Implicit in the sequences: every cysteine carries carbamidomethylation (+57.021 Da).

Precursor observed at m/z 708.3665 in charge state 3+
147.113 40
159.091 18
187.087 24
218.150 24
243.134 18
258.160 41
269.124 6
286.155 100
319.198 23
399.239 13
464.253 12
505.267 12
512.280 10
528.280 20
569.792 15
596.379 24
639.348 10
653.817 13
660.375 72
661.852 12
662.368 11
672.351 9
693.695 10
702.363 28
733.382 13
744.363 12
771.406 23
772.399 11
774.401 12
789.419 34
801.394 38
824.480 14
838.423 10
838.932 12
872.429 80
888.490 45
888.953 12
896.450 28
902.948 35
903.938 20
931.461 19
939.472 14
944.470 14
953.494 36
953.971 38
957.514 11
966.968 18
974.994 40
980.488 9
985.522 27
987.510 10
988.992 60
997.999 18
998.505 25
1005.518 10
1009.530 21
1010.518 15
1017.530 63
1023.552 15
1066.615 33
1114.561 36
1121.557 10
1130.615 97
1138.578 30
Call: AAERIMEAIELYREETAK
How sure: confident, 99%
Chemical formula: C91H151N25O31S | Precursor error: +2.3 ppm | Share of listed intensity explained: 40% | Backbone bonds with an ion: 11 of 17 | Protein's organism: Homo sapiens | Stretches of unproven order: A1-M6, R13-E14
Assignments:
147.113  y1
218.150  y2
319.198  y3
505.267  y8(2+)
569.792  y9(2+)
661.852  y11(2+)
672.351  b6
702.363  precursor-18(3+)
733.382  y6
801.394  b7
838.423  b14(2+)
838.932  b14(2+)+i
872.429  b8
896.450  y7
902.948  b15(2+)
944.470  b16-18(2+)
957.514  a9
980.488  b17-17(2+)
985.522  b9
988.992  b17(2+)
1009.530  y8
1017.530  y17-18(2+)
1114.561  b10
1121.557  y9-17
1138.578  y9

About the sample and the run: Sampled organism(s): Homo sapiens. Sample conditions: strain: U2OS; treatment: hydroxyurea; time: 2 h; extract: His10-SUMO-2 conjugate purification (denaturing). Proteins were digested with trypsin. Peptide fragmentation: HCD.